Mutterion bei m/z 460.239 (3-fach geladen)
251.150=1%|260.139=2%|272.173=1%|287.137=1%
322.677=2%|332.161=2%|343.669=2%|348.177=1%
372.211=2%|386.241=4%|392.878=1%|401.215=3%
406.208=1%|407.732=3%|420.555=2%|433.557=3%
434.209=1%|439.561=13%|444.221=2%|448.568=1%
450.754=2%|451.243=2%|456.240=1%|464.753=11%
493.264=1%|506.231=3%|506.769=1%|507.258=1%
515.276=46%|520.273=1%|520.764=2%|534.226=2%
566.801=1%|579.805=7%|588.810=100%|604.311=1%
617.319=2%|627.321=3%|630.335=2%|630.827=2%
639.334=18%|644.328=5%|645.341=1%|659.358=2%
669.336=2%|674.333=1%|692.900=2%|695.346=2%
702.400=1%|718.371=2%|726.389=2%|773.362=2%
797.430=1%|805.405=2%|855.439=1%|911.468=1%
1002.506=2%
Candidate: TTFTNAVSRPER
P(correct): 99%
Modified residues: none; Elemental formula: C58H95N19O20; Monoisotopic mass: 1377.7001 Da; Cleavages seen: 8 of 11; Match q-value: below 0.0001; Precursor neutral mass: 1377.695 Da
Identified fragments: 287.137 = y2-NH3; 322.677 = y5 2+; 332.161 = b3-H2O; 372.211 = y6 2+; 392.878 = y10 3+; 401.215 = y3; 407.732 = y7 2+; 456.240 = y8-NH3 2+; 464.753 = y8 2+; 515.276 = y9 2+; 579.805 = y10-H2O 2+; 588.810 = y10 2+; 627.321 = y5-NH3; 630.335 = y11-H2O 2+; 630.827 = y11-NH3 2+; 639.334 = y11 2+; 726.389 = y6-NH3; 797.430 = y7-NH3; 911.468 = y8-NH3

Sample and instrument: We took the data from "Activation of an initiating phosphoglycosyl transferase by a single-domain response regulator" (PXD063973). The sample was obtained from Myxococcus xanthus DK 1622. The peptides come from proteins digested with trypsin. Which instrument and fragmentation? Orbitrap Exploris 480 and HCD.